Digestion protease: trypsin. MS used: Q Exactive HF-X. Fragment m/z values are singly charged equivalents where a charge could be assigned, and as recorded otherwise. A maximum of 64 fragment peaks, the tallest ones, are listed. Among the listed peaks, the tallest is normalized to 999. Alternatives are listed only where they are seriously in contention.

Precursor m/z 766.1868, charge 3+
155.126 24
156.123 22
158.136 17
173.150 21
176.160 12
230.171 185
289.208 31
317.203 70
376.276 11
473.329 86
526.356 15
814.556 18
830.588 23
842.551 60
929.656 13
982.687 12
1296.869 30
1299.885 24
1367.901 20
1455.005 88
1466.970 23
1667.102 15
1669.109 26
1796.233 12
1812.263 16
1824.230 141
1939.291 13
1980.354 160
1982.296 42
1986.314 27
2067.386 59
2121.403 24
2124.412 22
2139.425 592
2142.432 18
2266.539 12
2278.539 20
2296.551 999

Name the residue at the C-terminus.
K (lysine).

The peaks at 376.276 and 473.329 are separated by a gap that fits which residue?
Delta = 97.053; match: proline (P) (residue mass 97.053).

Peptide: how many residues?
Peptide length = 11 residues.

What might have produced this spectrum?
(+229.16)-SPAK(+229.16)PK(+229.16)AVK(+229.16)PK(+229.16)
Estimated confidence: 99%

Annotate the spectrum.
376.276 y1, 473.329 y2, 830.588 y3, 929.656 y4, 1455.005 y7, 1812.263 y8, 1980.354 y10, 317.203 b1, 842.551 b4, 1296.869 b6, 1367.901 b7, 1466.970 b8, 1824.230 b9, 289.208 a1, 814.556 a4, 1796.233 a9, 2296.551 parent, 526.356 PAK(+229.16) internal, 982.687 PK(+229.16)AVK(+229.16) internal, 230.171 cleaved tag

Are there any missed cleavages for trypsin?
Missed cleavages: 1; C-terminal to K6.

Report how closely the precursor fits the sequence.
A theoretical m/z of 766.1866 puts the error at +0.2 ppm.